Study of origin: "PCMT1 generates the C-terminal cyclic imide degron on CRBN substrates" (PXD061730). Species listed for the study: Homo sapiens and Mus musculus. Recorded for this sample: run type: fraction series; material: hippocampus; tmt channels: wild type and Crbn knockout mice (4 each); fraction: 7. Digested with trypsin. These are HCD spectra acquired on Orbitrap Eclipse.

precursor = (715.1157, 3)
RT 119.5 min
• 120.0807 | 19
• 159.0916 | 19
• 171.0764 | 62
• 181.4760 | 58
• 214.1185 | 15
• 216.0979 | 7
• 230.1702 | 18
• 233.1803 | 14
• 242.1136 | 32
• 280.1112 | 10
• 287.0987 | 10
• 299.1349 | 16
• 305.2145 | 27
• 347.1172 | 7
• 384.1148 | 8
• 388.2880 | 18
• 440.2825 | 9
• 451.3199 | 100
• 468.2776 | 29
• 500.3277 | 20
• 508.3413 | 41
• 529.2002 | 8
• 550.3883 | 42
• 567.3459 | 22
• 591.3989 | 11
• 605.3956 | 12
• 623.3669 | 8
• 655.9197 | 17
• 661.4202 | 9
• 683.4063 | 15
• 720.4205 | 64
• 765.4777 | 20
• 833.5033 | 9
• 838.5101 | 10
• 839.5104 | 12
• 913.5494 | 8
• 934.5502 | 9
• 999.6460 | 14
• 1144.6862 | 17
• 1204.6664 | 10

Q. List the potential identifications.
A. [TMTpro]-YVK[TMTpro]PITLPDGK[TMTpro], firm

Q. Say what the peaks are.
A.
305.2145  cleaved tag
440.2825  a1+
451.3199  y1+
468.2776  b1+
500.3277  b3++
508.3413  y2+
567.3459  b2+
605.3956  b5++
623.3669  y3+
655.9197  b6++
720.4205  y4+
833.5033  y5+
934.5502  y6+
999.6460  b3+
1144.6862  y8+

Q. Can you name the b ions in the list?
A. b1, b2, b3, b5 and b6.